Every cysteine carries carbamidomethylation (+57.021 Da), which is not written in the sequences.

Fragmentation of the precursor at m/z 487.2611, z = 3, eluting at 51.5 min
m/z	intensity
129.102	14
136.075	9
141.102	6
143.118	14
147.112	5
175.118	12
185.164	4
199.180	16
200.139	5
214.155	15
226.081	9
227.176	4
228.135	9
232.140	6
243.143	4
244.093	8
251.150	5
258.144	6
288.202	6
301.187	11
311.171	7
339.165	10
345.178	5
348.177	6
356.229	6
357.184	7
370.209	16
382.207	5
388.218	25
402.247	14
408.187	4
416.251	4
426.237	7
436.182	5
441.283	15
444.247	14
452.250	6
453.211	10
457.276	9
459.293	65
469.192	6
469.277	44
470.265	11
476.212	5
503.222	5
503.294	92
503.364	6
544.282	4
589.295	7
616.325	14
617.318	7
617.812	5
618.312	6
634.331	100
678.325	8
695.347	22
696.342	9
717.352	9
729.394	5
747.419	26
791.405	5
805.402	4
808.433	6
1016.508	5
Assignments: 175.12 (y1); 200.14 (internal NL-CO); 226.08 (b2-H2O); 228.14 (internal NL); 243.14 (y4-H2O 2+); 244.09 (b2); 288.20 (y2); 339.17 (b3-H2O); 348.18 (b5-H2O 2+); 356.23 (internal K(gg)L); 357.18 (b3); 402.25 (y3); 444.25 (y10 3+); 453.21 (b4-H2O); 503.29 (y4); 616.33 (y5-H2O); 617.32 (y5-NH3); 634.33 (y5); 695.35 (b5-H2O); 696.34 (b5-NH3); 729.39 (y6-H2O); 747.42 (y6); 808.43 (b6-H2O)
Leading candidate: ENLNK(gg)LMTNLR (99%)
Modified residues: a diglycine remnant of ubiquitin on K5
Theoretical neutral mass: 1458.7613 Da
Precursor error: +0.1 ppm
Intensity explained: 49%
Backbone bonds with an ion: 9 of 10
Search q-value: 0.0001
Residues whose order the peaks leave open: N4-K5

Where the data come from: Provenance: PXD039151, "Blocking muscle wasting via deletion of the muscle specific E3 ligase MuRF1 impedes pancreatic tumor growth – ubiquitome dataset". In terms of species, the sample is from Mus musculus. Sample details: material: tibialis anterior muscle (pooled); extract: diGly (K-ε-GG) ubiquitin remnant peptide enrichment. The enzyme used for digestion was trypsin. Instrument: Orbitrap Fusion Lumos, HCD.